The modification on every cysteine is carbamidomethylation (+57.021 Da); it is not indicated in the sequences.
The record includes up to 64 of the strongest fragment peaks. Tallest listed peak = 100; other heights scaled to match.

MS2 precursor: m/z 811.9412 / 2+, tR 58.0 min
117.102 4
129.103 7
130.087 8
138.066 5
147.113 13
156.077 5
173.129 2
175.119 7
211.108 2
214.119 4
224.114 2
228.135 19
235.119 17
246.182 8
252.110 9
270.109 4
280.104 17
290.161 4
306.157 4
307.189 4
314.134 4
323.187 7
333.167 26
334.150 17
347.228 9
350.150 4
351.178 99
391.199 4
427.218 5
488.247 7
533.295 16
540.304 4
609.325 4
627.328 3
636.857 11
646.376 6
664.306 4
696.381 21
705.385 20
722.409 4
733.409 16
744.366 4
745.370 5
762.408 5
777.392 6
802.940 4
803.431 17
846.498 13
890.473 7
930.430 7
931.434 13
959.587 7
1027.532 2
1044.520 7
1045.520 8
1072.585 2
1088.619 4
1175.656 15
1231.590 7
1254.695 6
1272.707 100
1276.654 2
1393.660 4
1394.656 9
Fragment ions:
147.11: y1
246.18: y2
347.23: y3
533.30: y5
646.38: y6
733.41: y7
846.50: y8
959.59: y9
1088.62: y10
1175.66: y11
1272.71: y12
636.86: y12++
705.39: y13++
762.41: y14++
214.12: b2
351.18: b3
664.31: b6
777.39: b7
890.47: b8
1276.65: b12
129.10: y1-H2O
130.09: y1-NH3
1254.70: y12-H2O
696.38: y13-H2O++
333.17: b3-H2O
334.15: b3-NH3
1072.59: b10-H2O
323.19: a3
802.94: parent-H2O++
803.43: parent-NH3++
224.11: NH-CO internal
235.12: HP internal
252.11: NH internal
314.13: PSE internal
427.22: PSEI internal
540.30: PSEIL internal
Assignment: VNHPSEILSIGETVK 99%
PTMs: none; Molecular formula: C71H119N19O24; Error: +0.2 ppm; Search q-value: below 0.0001; Protein match: 30S ribosomal protein S1 (Pden_3786, A1B8K8); Protein positions: 245-259; Species: Paracoccus denitrificans; Measured neutral mass: 1621.868 Da; Residues whose order the peaks leave open: G11-E12

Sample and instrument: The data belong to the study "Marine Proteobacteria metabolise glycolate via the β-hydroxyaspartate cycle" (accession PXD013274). Organism of origin: Paracoccus denitrificans PD1222. Proteins were cut into peptides with trypsin. The mass spectrometer was Q Exactive.